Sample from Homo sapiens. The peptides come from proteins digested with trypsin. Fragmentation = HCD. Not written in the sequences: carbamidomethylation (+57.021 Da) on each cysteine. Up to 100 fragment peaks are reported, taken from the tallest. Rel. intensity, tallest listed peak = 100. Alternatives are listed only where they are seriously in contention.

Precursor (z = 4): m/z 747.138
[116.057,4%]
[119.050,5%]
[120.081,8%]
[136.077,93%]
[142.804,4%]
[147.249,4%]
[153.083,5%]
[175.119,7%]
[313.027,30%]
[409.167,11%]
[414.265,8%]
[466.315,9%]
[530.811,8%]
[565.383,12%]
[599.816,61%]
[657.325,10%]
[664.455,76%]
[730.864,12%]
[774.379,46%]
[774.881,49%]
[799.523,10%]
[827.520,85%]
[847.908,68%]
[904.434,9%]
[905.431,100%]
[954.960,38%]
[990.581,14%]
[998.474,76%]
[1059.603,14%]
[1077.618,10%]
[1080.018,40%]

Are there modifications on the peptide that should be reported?
No, nothing to report.

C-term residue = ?
Arginine (R)

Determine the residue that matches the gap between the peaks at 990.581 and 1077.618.
With a residue mass of 87.032, serine (S) matches the gap of 87.037.

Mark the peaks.
ion	m/z
y1 +R	175.119
y9^2+	599.816
y10^2+ +D	657.325
y11^2+ +F	730.864
y12^2+ +S	774.379
y13^2+ +F	847.908
y14^2+ +D	905.431
y15^2+ +V	954.960
y16^2+ +S	998.474
y17^2+ +Y	1080.018
b4	466.315
b5 +V	565.383
b6 +V	664.455
b7 +Y	827.520
b7^2+	414.265
b8 +Y	990.581
b9 +S	1077.618
b9-H2O	1059.603
a7	799.523
Imm-F	120.081
Imm-Y	136.077
y12^2+ M+1	774.881

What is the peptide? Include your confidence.
RPLVVVYYSVDFSFDYRAATQFWR
Probability correct: 99%

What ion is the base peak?
m/z: 905.431 | Ion: y14^2+ | Description: the last 14 residues (DFSFDYRAATQFWR), charge 2+

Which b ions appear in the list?
b4, b5, b6, b7, b8 and b9.

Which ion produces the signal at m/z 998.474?
Ion y16^2+ is the peak at m/z 998.474: the last 16 residues (SVDFSFDYRAATQFWR), charge 2+.

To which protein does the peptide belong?
Protein disulfide-isomerase A4 (PDIA4, P13667), residues 412 to 435.